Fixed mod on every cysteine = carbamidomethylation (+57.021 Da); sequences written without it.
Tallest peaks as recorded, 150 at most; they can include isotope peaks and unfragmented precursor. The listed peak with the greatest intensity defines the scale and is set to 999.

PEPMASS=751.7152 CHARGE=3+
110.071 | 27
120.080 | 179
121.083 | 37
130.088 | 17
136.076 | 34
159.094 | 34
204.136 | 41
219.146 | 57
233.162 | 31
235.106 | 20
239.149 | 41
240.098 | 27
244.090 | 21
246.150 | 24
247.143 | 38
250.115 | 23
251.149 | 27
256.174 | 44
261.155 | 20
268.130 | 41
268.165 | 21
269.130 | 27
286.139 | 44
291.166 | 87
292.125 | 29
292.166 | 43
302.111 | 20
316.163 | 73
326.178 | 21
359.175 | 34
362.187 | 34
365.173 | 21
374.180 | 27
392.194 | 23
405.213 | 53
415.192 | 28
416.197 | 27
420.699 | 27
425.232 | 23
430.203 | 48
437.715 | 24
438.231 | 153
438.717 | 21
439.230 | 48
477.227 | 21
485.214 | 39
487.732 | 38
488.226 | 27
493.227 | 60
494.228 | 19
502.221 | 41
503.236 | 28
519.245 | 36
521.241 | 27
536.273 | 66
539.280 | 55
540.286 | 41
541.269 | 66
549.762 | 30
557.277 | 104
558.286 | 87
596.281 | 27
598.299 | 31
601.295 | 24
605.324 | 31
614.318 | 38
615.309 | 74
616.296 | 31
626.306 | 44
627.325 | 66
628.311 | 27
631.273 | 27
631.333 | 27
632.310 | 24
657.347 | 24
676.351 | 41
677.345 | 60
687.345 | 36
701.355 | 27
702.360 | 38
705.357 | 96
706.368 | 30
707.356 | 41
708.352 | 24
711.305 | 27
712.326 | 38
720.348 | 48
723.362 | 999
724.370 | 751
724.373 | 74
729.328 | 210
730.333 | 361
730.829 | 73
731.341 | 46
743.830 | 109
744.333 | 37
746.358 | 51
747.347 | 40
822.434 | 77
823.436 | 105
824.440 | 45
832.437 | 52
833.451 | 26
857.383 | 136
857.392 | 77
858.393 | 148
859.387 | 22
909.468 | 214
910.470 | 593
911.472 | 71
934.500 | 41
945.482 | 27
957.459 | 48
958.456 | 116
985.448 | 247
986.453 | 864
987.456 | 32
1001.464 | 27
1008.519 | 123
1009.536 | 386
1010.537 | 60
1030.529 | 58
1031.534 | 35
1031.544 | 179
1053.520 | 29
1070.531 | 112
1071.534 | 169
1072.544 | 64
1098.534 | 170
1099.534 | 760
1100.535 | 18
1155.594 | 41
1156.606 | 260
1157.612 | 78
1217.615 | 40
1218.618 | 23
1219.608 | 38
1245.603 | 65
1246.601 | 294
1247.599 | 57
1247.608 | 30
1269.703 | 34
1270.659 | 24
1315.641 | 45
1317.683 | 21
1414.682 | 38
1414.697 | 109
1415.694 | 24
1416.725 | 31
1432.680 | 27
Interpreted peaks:
- 120.080: b2-NH3++
- 130.088: y1-NH3+
- 159.094: Imm-W
- 204.136: y2+
- 239.149: b2-NH3+
- 256.174: b2+
- 268.130: int. PST-H2O
- 286.139: int. PST
- 291.166: y3+
- 362.187: y7++
- 365.173: b6++
- 425.232: b3-NH3+
- 438.231: y4+
- 493.227: b8++
- 539.280: y5+
- 540.286: y5+ M+1
- 549.762: b9++
- 557.277: b4+
- 596.281: b5-H2O+
- 626.306: y6+
- 705.357: y7-H2O+
- 707.356: b12-H2O++
- 711.305: b6-H2O+
- 723.362: y7+
- 724.370: y7+ M+1
- 729.328: b6+
- 822.434: y8+
- 857.392: b7+
- 909.468: y9+
- 985.448: b8+
- 1008.519: y10+
- 1070.531: a9+
- 1098.534: b9+
- 1155.594: y11+
- 1245.603: b10+
- 1414.682: b12-NH3+
- 1415.694: b12-NH3+ M+1
Putative peptide: VRWDGDQQLFVSVPSTFSGK (0.99)
Modified residues: none; Theoretical neutral mass: 2252.1226 Da; Precursor error: +0.5 ppm; Share of listed intensity explained: 35%; Precursor neutral mass: 2252.124 Da

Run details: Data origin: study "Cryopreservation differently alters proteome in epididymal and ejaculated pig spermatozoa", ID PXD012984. The sample originates from Sus scrofa domesticus. Conditions of this sample: material: spermatozoa. Proteins were proteolysed with trypsin. Acquisition was done on TripleTOF 5600.